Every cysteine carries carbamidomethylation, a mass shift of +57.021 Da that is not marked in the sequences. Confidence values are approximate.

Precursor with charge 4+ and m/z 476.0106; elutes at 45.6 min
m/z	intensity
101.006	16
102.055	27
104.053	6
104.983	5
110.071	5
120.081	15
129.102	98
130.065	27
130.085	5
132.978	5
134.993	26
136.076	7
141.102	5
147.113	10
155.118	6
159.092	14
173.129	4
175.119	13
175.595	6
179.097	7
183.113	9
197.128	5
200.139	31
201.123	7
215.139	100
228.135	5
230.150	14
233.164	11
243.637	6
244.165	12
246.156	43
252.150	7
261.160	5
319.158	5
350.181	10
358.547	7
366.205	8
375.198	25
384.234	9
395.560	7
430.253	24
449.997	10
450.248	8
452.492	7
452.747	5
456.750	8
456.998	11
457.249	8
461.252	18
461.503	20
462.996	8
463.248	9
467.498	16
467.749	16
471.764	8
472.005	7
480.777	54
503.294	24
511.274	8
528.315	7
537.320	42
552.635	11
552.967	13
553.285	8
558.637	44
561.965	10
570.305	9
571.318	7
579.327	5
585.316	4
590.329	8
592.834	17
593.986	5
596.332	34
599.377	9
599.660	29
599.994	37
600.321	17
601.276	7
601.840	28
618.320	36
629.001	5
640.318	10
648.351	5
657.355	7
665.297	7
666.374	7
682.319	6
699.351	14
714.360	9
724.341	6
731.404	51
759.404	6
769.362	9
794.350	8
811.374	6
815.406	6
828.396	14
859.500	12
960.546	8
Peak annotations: 175.119 y1 | 246.156 y2 | 375.198 y3 | 503.294 y4 | 252.150 y4 2+ | 618.320 y5 | 731.404 y6 | 366.205 y6 2+ | 859.500 y7 | 430.253 y7 2+ | 960.546 y8 | 480.777 y8 2+ | 537.320 y9 2+ | 358.547 y9 3+ | 601.840 y10 2+ | 759.404 y12 2+ | 558.637 y13 3+ | 596.332 y14 3+ | 228.135 b2 | 384.234 b3 | 699.351 b5 | 350.181 b5 2+ | 828.396 b6 | 552.635 b13 3+ | 179.097 y3-H2O 2+ | 243.637 y4-NH3 2+ | 528.315 y9-H2O 2+ | 592.834 y10-H2O 2+ | 657.355 y11-H2O 2+ | 553.285 b4-NH3 | 811.374 b6-NH3 | 200.139 a2 | 197.128 internal LT-H2O | 215.139 internal LT | 230.150 internal TK | 585.316 internal LRWE | 601.276 internal RWEE | 102.055 imm(E) | 159.092 imm(W) | 552.967 b13 3+ 13C
ID: NLRWEELTKLDKEAR
Reliability: high, 99%
Modifications: none; Formula: C83H137N25O26; Error: -1.8 ppm; Source protein: Synemin (SYNM, O15061); Observed mass: 1900.013 Da; Order taken from the database: W4-E5

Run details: Taxon: Homo sapiens. Deep proteome mapping of normal healthy human ureter tissue. Whole-tissue protein extract was prefractionated by OFFGel isoelectric focusing into 12 fractions, each digested and analysed separately, and the resulting proteome was compared qualitatively with urine, urinary exosome, kidney, bladder and prostate databases. Recorded for this sample: run type: fraction series; material: ureter tissue; clinical group: healthy; extract: whole tissue protein extract, OFFGel isoelectric focusing prefractionation, tryptic digest; method: Q Exactive, 120 min reversed-phase gradient, DDA; fraction: OFFGel fraction 5. Proteolytic enzyme: trypsin. The data were collected using HCD fragmentation.